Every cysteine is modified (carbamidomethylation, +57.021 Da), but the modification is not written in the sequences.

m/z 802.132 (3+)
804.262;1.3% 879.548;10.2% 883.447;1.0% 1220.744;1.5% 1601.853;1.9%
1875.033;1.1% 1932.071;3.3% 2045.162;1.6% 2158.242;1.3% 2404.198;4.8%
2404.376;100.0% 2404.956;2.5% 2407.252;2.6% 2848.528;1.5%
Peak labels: y8+ (879.548) | y11+ +IID (1220.744) | y17+ (1875.033) | y18+ +G (1932.071) | y19+ +I (2045.162) | y20+ +I (2158.242) | precursor+ (2404.376)
Best hit: VFIIGATNRPDIIDPAILRPGR (prob. 90%)
Formula: C109H182N32O29; Calculated monoisotopic mass: 2403.3750 Da; Backbone bonds with an ion: 6 of 21; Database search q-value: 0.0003; From protein: Transitional endoplasmic reticulum ATPase (Vcp, Q01853); Residues: 617-638; Organism: Mus musculus; Precursor neutral mass: 2403.374 Da; Cleavage: one end was not made by the enzyme

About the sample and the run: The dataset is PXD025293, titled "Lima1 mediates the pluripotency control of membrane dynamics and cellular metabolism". Source organism: Mus musculus. Cleavage enzyme: trypsin. The mass spectrometer was timsTOF Pro. Fragment m/z values are singly charged equivalents where a charge could be assigned, and as recorded otherwise.